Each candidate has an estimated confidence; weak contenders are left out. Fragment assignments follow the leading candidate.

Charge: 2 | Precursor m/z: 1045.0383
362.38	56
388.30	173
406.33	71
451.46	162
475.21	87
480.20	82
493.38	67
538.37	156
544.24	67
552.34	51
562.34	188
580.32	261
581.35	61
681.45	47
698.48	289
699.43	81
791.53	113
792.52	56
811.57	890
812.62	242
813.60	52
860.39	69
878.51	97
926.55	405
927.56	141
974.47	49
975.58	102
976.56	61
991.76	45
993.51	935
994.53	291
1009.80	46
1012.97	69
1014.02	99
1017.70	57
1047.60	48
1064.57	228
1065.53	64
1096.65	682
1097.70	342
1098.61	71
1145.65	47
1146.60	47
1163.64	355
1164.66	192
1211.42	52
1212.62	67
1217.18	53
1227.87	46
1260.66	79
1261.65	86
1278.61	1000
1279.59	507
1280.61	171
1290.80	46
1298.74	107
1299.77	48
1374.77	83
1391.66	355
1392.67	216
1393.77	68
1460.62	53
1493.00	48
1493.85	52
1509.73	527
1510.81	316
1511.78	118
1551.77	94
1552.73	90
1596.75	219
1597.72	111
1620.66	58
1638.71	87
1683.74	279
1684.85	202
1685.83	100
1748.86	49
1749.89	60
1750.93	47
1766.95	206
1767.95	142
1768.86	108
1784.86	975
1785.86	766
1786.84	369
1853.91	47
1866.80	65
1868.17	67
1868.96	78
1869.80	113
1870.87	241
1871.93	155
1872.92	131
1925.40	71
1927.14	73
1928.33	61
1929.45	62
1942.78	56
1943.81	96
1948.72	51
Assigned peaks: {"451.46": "y1+", "538.37": "y2+", "698.48": "y3+", "811.57": "y4+", "926.55": "y5+", "1096.65": "y7+", "1298.74": "y9+", "1509.73": "y11+", "1596.75": "y12+", "1683.74": "y13+", "406.33": "b1+", "493.38": "b2+", "580.32": "b3+", "791.53": "b5+", "878.51": "b6+", "993.51": "b7+", "1064.57": "b8+", "1163.64": "b9+", "1278.61": "b10+", "1391.66": "b11+", "1551.77": "b12+", "1638.71": "b13+", "681.45": "y3-NH3+", "475.21": "b2-H2O+", "562.34": "b3-H2O+", "860.39": "b6-H2O+", "975.58": "b7-H2O+", "1047.60": "b8-NH3+", "1145.65": "b9-H2O+", "1146.60": "b9-NH3+", "1260.66": "b10-H2O+", "1261.65": "b10-NH3+", "1374.77": "b11-NH3+", "552.34": "a3+", "581.35": "b3+ isotope", "699.43": "y3+ isotope", "792.52": "b5+ isotope", "812.62": "y4+ isotope", "927.56": "y5+ isotope", "994.53": "b7+ isotope", "1065.53": "b8+ isotope", "1097.70": "y7+ isotope", "1164.66": "b9+ isotope", "1279.59": "b10+ isotope", "1299.77": "y9+ isotope", "1392.67": "b11+ isotope", "1510.81": "y11+ isotope", "1552.73": "b12+ isotope", "1597.72": "y12+ isotope", "1684.85": "y13+ isotope"}
Potential peptides: {"(itraq8)-TSSPNSDAVDIC(cam)SK(itraq8)": "firm, 99%"}
PTMs: an iTRAQ 8-plex tag on the N-terminus, carbamidomethylation on C12 and an iTRAQ 8-plex tag on K14 | Molecular formula: C72[13C]14H145N23[15N]2O32S | Calculated monoisotopic mass: 2088.0619 Da | Intensity explained: 65% | Precursor neutral mass: 2088.062 Da

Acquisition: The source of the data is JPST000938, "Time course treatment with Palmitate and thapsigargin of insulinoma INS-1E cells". In terms of species, the sample is from Rattus rattus. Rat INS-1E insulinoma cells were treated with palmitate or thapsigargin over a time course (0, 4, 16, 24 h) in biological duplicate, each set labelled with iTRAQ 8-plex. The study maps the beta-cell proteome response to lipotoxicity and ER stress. Experimental condition: material: INS-1E insulinoma cells; strain: INS-1E. Peptides were produced with trypsin as the protease. Instrument: LTQ Orbitrap Velos (fragmentation by CID). Expect fragment mass errors of up to 0.5 m/z.